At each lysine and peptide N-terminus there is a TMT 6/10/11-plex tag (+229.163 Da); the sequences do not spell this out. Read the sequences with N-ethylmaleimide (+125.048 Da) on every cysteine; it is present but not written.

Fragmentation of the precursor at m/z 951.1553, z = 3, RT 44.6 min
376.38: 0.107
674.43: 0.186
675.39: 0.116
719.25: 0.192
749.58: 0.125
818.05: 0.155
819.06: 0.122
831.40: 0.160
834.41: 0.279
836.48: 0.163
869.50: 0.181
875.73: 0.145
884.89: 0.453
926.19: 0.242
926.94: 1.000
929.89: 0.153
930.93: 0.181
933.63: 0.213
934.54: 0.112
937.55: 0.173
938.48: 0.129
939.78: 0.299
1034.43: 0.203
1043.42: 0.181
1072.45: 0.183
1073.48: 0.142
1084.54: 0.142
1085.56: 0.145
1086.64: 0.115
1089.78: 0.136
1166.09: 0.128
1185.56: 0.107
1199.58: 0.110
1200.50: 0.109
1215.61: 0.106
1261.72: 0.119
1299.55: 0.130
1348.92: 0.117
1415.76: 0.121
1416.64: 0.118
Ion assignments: 376.38 (y_1), 749.58 (y_5), 836.48 (y_6), 937.55 (y_7), 1084.54 (y_8), 1199.58 (y_9), 1415.76 (y_11), 1089.78 (y_18^2+), 674.43 (b_4), 1072.45 (b_8), 1185.56 (b_9), 1299.55 (b_10), 719.25 (b_11^2+), 884.89 (b_14^2+), 818.05 (b_13-H2O^2+), 938.48 (y_7 iso1), 1073.48 (b_8 iso1), 1416.64 (y_11 iso1)
Candidate: TLTEPSVDLNHSEDFTSSSAQK - firm
Mods: only the fixed ones
Theoretical neutral mass: 2850.4289 Da
Explained intensity: 39%
Bond coverage: 11 of 21
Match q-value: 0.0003
Protein match: Rapamycin-insensitive companion of mTOR (Rictor, Q6QI06)
Species: Mus musculus
Neutral mass: 2850.444 Da

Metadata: The analysed material came from Mus musculus. The peptides come from proteins digested with trypsin. MS/MS on LTQ Orbitrap Velos, fragmentation by CID. The fragment scans are low resolution (about ±0.5 m/z).